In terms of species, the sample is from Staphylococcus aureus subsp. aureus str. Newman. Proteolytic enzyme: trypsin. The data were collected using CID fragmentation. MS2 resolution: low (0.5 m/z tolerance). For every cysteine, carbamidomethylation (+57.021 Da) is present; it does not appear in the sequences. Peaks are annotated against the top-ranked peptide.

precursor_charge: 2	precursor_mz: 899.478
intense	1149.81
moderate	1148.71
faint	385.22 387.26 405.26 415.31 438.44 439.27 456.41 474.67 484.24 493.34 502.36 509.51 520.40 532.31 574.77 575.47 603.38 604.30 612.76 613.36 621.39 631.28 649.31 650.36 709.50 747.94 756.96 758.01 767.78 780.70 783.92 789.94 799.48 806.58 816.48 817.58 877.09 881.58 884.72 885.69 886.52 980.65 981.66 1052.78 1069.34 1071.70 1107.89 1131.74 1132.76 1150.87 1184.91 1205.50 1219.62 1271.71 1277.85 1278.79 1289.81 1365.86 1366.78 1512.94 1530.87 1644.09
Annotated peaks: 502.36: b_5-H2O; 509.51: y_5; 575.47: y_12^2; 631.28: b_6-H2O; 649.31: b_6; 650.36: b_6 iso1; 709.50: y_7; 747.94: y_15-H2O^2; 756.96: y_15^2; 780.70: y_8; 806.58: y_16^2; 981.66: y_10; 1131.74: y_12-H2O; 1148.71: a_12; 1149.81: y_12; 1150.87: y_12 iso1; 1278.79: y_13; 1365.86: y_14; 1366.78: y_14 iso1; 1512.94: y_15
Hits:
  EGVFSEPASNASIAGLIK[Label:13C(6)15N(2)] [firm]
Molecular formula: C73[13C]6H128N18[15N]2O27
Calculated mass: 1796.9400 Da
Share of listed intensity explained: 73%
Taxon: Staphylococcus aureus
Order not fixed by the main ion series: E1-G2, P7-A8, S9-N10, S12-I13, A14-K18